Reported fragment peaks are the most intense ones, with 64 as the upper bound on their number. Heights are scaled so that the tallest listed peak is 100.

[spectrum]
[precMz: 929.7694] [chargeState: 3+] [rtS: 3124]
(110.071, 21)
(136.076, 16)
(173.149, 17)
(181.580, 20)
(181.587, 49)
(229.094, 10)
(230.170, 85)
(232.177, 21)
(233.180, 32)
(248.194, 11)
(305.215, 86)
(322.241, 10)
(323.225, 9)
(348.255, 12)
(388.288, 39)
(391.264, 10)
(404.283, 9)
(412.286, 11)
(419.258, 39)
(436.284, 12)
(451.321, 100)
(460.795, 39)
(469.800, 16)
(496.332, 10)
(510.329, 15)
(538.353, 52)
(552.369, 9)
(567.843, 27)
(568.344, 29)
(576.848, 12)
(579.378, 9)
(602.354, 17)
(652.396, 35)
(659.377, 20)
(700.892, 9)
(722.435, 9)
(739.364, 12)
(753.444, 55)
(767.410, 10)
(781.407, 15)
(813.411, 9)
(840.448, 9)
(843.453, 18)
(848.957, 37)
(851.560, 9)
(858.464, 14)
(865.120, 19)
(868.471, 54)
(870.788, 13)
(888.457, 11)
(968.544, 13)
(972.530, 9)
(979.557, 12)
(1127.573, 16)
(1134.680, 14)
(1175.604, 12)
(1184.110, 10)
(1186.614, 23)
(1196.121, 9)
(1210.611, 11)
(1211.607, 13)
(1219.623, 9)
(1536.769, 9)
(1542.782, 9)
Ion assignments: y1 at 451.321, cleaved tag at 305.215, y4 at 753.444, y5 at 868.471, y2 at 538.353, b3-H3PO4++ at 460.795, b1 at 419.258, y3 at 652.396, b5-H3PO4++ 13C at 568.344, b5-H3PO4++ at 567.843, y7 at 1127.573, b4-H3PO4++ at 510.329, b5-H3PO4 at 1134.680, y8-CH4SO 13C at 1211.607, y8-CH4SO at 1210.611, a1 at 391.264, b2 at 851.560
Best candidate: [TMTpro]-NK[TMTpro]S[Phospho]VDS[Phospho]NM[Oxidation]C[Carbamidomethyl]VDTNSK[TMTpro]
Probability: 0.99
Elemental formula: C89[13C]21H188N24[15N]6O44P2S2
Mass error: +0.9 ppm
Intensity explained: 44%
Cleavages seen: 8 of 14
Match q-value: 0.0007
Protein: Uncharacterized protein (PF3D7_0924400, Q8I2R3)
Protein positions: 629-643
Taxon: Plasmodium falciparum
Neutral mass: 2786.286 Da
Order not fixed by the main ion series: S3-M8, C9-V10

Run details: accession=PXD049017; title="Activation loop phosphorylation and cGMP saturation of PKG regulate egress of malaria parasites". Biological source: Plasmodium falciparum 3D7. The sample: strain: 3D7; material: schizonts; treatment: compound 2 for 2 h then washout for 15 min; extract: phosphopeptides (SMOAC TiO2 and Fe-NTA), high pH reversed-phase fraction; tmt mix: PKG-GFP control, pkg T695A and pkg T695E lines (rapamycin treated), 3 biological x 2 technical replicates; fraction: 4. Digestion was done with trypsin. Note that the data were acquired on Orbitrap Eclipse with HCD fragmentation.